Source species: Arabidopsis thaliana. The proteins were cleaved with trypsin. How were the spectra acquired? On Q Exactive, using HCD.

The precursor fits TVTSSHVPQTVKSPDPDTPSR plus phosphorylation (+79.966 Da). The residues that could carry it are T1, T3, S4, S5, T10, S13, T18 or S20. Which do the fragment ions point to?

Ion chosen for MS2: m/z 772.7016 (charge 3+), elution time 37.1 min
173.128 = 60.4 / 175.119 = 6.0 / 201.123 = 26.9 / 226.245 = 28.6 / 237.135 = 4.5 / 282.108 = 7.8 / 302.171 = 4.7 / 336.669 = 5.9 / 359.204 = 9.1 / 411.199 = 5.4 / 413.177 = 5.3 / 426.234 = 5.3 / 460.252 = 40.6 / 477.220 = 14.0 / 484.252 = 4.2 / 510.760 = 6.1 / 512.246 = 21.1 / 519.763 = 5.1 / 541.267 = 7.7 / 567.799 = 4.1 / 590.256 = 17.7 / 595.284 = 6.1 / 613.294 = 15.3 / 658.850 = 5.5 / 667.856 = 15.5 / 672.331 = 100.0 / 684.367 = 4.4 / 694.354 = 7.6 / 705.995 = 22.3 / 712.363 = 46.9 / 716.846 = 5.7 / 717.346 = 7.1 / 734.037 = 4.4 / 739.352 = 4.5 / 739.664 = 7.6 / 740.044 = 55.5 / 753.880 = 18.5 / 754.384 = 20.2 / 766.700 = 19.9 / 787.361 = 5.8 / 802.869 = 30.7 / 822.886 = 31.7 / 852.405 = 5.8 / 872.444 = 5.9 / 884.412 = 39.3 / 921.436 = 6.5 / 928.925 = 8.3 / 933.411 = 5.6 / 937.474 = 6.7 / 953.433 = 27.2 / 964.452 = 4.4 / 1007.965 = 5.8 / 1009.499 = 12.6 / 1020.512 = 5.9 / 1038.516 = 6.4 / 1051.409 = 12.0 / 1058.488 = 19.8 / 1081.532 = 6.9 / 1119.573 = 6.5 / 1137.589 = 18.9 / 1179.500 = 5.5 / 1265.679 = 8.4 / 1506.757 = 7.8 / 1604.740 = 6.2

Result: site S13, TVTSSHVPQTVKS(+79.97)PDPDTPSR. S13 fits y10++ at 590.256, y9 at 1051.409 and b11 at 1137.589; the alternative, T10, fails to. Judged by y4 at 460.252, y6 at 672.331 and y8 at 884.412, the fit is to S13 and not to T18. S13, not S20, is consistent with y4 at 460.252, y6 at 672.331 and y8 at 884.412.

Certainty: near certain
Ions assigned: 175.119: y1 | 359.204: y3 | 460.252: y4 | 672.331: y6 | 336.669: y6++ | 787.361: y7 | 884.412: y8 | 1051.409: y9 | 1179.500: y10 | 590.256: y10++ | 1604.740: y14 | 802.869: y14++ | 852.405: y15++ | 964.452: y17++ | 1007.965: y18++ | 1058.488: y19++ | 705.995: y19+++ | 201.123: b2 | 302.171: b3 | 613.294: b6 | 712.363: b7 | 937.474: b9 | 1038.516: b10 | 519.763: b10++ | 1137.589: b11 | 1265.679: b12 | 716.846: b13++ | 822.886: b15++ | 928.925: b17++ | 953.433: y9-H3PO4 | 477.220: y9-H3PO4++ | 1081.532: y10-H3PO4 | 541.267: y10-H3PO4++ | 1506.757: y14-H3PO4 | 753.880: y14-H3PO4++ | 1009.499: y19-H3PO4++ | 595.284: b6-H2O | 694.354: b7-H2O | 1020.512: b10-H2O | 510.760: b10-H2O++ | 1119.573: b11-H2O | 667.856: b13-H3PO4++ | 173.128: a2 | 684.367: a7 | 740.044: p-H3PO4+++ | 766.700: p-H2O+++ | 237.135: internal HV | 411.199: internal SSHV | 413.177: internal TSSH | 426.234: internal VPQT | 717.346: b13++ isotope | 754.384: y14-H3PO4++ isotope